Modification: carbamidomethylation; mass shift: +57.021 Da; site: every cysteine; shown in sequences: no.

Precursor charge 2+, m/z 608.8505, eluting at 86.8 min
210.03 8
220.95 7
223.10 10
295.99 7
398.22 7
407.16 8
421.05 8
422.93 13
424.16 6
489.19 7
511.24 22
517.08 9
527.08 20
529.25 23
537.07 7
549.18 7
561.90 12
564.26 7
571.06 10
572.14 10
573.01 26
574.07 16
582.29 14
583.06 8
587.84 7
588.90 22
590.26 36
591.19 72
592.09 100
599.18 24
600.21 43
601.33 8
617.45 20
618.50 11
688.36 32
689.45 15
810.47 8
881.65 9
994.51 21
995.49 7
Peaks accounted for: y2 223.10, y4 407.16, y6 617.45, y7 688.36, b6 529.25, b9 810.47, b11 994.51, b5-H2O 398.22, b6-H2O 511.24, b7-H2O 582.29, y6 13C 618.50, y7 13C 689.45, b11 13C 995.49
First choice: GSLGTIAPIAIGF
Certainty: very likely
Mods: none; Formula: C57H93N13O16; Theoretical neutral mass: 1215.6863 Da; Explained intensity: 28%; Cleavages seen: 4 of 12; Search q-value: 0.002; Peptide ends: one end was not made by the enzyme; Order not shown by the fragments: G1-I6, P8-I9, A10-I11, G12-F13

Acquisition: enzyme=trypsin. The data were collected using CID fragmentation. Fragment tolerance: 0.5 m/z.